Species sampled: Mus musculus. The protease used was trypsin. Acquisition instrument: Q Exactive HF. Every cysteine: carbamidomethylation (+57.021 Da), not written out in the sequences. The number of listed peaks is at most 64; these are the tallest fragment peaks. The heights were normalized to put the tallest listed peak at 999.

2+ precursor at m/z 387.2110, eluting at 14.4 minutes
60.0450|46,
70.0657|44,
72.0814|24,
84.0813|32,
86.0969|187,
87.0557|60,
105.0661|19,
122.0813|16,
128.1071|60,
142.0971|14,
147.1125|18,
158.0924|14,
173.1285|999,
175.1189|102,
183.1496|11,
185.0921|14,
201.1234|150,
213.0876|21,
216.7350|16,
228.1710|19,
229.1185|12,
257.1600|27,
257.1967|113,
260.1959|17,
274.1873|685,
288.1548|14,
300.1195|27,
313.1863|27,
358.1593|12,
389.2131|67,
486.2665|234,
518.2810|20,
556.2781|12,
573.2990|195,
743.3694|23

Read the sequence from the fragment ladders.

The precursor has m/z 387.2110 and charge 2+, which gives a neutral mass of 772.407 Da.

y-ion ladder, read starting at the C-terminus, from H2O plus a proton (19.018):
y1 175.1189: +156.1011 = R
y2 274.1873: +99.0684 = V
y3 389.2131: +115.0258 = D
y4 486.2665: +97.0534 = P
y5 573.2990: +87.0325 = S
The last y ion falls 200.12 short of MH+, which corresponds to a gap (could be L/I + S, or T + V, in either order)

The b series is read from the N-terminus and starts from a proton (1.007):
b2 201.1234: +200.1161 = a gap (could be L/I + S, or T + V, in either order)
b3 288.1548: +87.0314 = S

Reading, N- to C-terminus: [200.1161]SPDVR (unresolved stretches are given as masses).

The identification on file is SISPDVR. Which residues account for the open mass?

- SI: calculated 200.116, observed 200.1161
Total: 772.408 Da calculated, 772.407 Da from the precursor.

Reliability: confident, 98%
Peak identities:
* 175.1189 = y1
* 274.1873 = y2
* 389.2131 = y3
* 486.2665 = y4
* 573.2990 = y5
* 201.1234 = b2
* 288.1548 = b3
* 158.0924 = y1-NH3
* 257.1600 = y2-NH3
* 556.2781 = y5-NH3
* 60.0450 = a1
* 173.1285 = a2
* 185.0921 = int SP
* 213.0876 = int PD
* 300.1195 = int SPD
* 70.0657 = Imm-P
* 72.0814 = Imm-V
* 86.0969 = Imm-L/I